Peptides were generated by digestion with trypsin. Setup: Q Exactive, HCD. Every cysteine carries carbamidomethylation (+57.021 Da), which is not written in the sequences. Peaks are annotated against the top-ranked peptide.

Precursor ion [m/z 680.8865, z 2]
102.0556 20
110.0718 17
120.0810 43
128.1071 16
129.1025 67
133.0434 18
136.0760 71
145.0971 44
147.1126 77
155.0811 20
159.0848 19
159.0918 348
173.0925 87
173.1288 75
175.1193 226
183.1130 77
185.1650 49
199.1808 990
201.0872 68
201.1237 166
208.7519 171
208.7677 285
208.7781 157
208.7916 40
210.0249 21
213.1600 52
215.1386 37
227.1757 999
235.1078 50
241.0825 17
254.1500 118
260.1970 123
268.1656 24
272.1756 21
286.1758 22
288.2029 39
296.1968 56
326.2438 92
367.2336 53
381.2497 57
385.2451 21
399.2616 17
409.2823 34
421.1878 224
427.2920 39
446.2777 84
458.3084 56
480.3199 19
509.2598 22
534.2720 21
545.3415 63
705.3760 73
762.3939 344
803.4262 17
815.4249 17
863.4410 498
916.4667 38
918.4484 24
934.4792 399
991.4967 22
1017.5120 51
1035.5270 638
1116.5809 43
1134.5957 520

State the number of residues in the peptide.
The peptide is 13 residues long.

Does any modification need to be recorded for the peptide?
No, none.

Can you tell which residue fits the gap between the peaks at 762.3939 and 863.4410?
Observed 101.0471, residue mass 101.0477, matched to threonine (T).

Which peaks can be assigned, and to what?
b2 (227.1757); a2 (199.1808); y10 (1035.5270); y11 (1134.5957); y8 (863.4410); y9 (934.4792); y7 (762.3939); y1 (175.1193); internal VT (201.1237); b3 (326.2438); internal TA (173.0925); internal VT-H2O (183.1130); internal VT-CO (173.1288); y6 (705.3760); y5 (545.3415); y4 (458.3084); internal IV (213.1600); y10-H2O (1017.5120); internal IV-CO (185.1650); internal TA-CO (145.0971); y11-H2O (1116.5809); b4 (427.2920); y2 (288.2029); y9-H2O (916.4667); b4-H2O (409.2823); y10-H2O++ (509.2598); internal IVTA (385.2451); internal TA-H2O (155.0811); b5-H2O (480.3199); Imm-C(cam) (133.0434)

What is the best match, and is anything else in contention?
IIVTATGCSGIIR 0.99

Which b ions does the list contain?
b2, b3 and b4.